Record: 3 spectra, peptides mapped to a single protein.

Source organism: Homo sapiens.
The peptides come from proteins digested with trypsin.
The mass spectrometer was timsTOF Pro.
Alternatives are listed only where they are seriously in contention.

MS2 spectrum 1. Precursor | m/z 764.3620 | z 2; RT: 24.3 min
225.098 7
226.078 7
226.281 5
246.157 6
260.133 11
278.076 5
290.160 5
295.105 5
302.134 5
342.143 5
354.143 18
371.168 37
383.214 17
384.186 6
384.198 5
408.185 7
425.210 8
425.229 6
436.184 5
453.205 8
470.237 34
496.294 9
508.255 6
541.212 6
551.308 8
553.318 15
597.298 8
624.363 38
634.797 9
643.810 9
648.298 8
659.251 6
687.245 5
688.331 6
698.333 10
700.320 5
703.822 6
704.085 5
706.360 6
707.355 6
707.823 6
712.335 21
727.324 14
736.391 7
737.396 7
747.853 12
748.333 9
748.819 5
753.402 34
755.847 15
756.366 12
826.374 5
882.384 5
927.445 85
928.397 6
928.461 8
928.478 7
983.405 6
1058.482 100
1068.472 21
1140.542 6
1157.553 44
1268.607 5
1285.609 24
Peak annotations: y(2) (246.157) | y(3) (383.214) | y(4) (496.294) | y(5) (553.318) | y(6) (624.363) | y(7) (753.402) | y(8) (927.445) | y(9) (1058.482) | y(10) (1157.553) | y(11) (1285.609) | b(3) (371.168) | b(4) (470.237) | y(10)-NH3 (1140.542) | y(11)-NH3 (1268.607) | y(11)-NH3 2+ (634.797) | y(12)-H2O 2+ (698.333) | b(2)-H2O (225.098) | b(3)-NH3 (354.143) | b(4)-NH3 (453.205) | parent-NH3 2+ (755.847)
Best match: NQQVMC(pam)EAGLHAR - 99%

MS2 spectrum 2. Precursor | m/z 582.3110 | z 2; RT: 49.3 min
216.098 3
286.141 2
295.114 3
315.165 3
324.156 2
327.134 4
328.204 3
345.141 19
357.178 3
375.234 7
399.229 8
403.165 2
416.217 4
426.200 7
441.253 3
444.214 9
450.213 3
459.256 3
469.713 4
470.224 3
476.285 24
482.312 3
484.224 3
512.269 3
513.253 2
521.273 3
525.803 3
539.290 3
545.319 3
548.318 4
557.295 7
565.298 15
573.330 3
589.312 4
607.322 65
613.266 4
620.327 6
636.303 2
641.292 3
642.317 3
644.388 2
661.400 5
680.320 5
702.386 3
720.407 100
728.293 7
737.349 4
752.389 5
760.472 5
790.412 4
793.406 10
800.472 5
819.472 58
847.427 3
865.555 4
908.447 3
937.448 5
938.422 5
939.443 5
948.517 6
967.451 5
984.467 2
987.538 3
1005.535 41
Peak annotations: y(3) (375.234) | y(4) (476.285) | y(5) (607.322) | y(6) (720.407) | y(7) (819.472) | y(8) (948.517) | y(9) (1005.535) | b(3) (216.098) | b(4) (345.141) | b(5) (444.214) | b(6) (557.295) | y(4)-NH3 (459.256) | y(5)-H2O (589.312) | y(6)-H2O (702.386) | y(9)-H2O (987.538) | b(4)-H2O (327.134) | b(5)-H2O (426.200) | b(6)-H2O (539.290) | int. GEV (286.141) | int. AGEV (357.178)
Best match: SAGEVLMTISR - 99%

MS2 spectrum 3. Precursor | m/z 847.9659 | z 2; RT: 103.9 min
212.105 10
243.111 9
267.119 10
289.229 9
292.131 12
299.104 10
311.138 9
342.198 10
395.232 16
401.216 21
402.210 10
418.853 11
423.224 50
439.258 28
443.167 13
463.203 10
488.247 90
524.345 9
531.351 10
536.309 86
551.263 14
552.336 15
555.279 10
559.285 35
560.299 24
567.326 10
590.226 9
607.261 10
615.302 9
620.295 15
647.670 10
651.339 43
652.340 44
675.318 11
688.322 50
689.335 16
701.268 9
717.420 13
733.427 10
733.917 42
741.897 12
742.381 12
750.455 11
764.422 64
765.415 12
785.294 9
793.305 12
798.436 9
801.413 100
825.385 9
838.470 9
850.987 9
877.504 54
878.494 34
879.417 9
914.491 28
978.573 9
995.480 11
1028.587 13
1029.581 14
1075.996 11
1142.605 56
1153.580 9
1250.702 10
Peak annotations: y(3) (401.216) | y(4) (488.247) | y(5) (559.285) | y(6) (688.322) | y(7) (801.413) | y(8) (914.491) | y(10) (1142.605) | y(13) 2+ (733.427) | b(2)-H2O (212.105) | b(4)-NH3 (423.224) | b(5)-NH3 (536.309) | b(6)-NH3 (651.339) | b(7)-NH3 (764.422) | b(8)-NH3 (877.504) | int. PLID (439.258)
Best match: QTPLIDLLLEASPER - 99%

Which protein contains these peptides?
WD repeat and FYVE domain-containing protein 3 (WDFY3, Q8IZQ1).